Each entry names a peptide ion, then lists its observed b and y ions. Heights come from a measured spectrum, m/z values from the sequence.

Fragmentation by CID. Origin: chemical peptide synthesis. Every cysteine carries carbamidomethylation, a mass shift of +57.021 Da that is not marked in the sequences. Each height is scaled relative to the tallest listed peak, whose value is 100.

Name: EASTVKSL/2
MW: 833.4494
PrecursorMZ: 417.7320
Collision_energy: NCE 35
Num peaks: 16
132.102 7 y1
201.087 8 b2
219.134 13 y2
288.119 3 b3
308.669 3 b6++
317.692 7 y6++
347.229 100 y3
352.185 9 b7++
353.211 18 y7++
389.167 3 b4
446.297 19 y4
488.235 4 b5
547.345 7 y5
616.330 3 b6
634.377 13 y6
703.362 5 b7

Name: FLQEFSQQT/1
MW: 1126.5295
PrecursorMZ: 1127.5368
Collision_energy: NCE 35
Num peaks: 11
376.183 1 y3
389.218 2 b3
518.261 8 b4
610.283 6 y5
665.329 28 b5
739.326 4 y6
752.361 18 b6
867.384 11 y7
880.420 47 b7
980.468 4 y8
1008.479 100 b8

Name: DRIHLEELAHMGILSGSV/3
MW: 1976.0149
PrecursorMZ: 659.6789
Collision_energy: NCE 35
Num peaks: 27
205.118 2 y2
262.140 2 y3
349.172 5 y4
382.706 2 b6++
385.219 6 b3
447.227 4 b7++
462.256 8 y5
503.769 5 b8++
522.278 2 b4
539.288 3 b9++
542.795 8 y11++
575.340 2 y6
607.316 2 y12++
607.817 7 b10++
632.361 5 y7
673.338 3 b11++
701.848 6 b12++
758.390 50 b13++
763.402 1 y8
814.932 100 b14++
858.448 44 b15++
886.959 51 b16++
893.448 2 b7
900.461 2 y9
930.475 48 b17++
931.501 9 y17++
1077.569 1 b9

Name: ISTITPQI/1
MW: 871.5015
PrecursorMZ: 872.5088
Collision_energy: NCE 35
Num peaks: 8
357.213 100 y3
458.261 24 y4
516.303 6 b5
571.345 3 y5
613.356 2 b6
672.393 7 y6
741.414 16 b7
759.425 2 y7

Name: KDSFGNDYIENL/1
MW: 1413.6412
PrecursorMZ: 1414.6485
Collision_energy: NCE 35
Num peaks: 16
478.230 2 b4
488.271 2 y4
535.251 6 b5
649.294 30 b6
651.335 6 y5
764.321 100 b7
766.362 6 y6
880.405 4 y7
927.384 36 b8
937.426 11 y8
1040.468 68 b9
1084.495 4 y9
1169.511 40 b10
1171.527 21 y10
1283.554 26 b11
1286.554 6 y11

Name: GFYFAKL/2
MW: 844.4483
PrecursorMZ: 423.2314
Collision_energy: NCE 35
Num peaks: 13
132.102 8 y1
205.097 32 b2
260.197 6 y2
321.186 25 y5++
331.234 12 y3
357.684 16 b6++
368.160 21 b3
394.721 6 y6++
478.302 42 y4
515.229 7 b4
586.266 17 b5
641.366 100 y5
714.361 26 b6

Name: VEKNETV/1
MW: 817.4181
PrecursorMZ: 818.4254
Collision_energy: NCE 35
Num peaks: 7
357.213 8 b3
462.219 3 y4
471.256 34 b4
590.314 89 y5
600.299 91 b5
701.346 100 b6
719.357 15 y6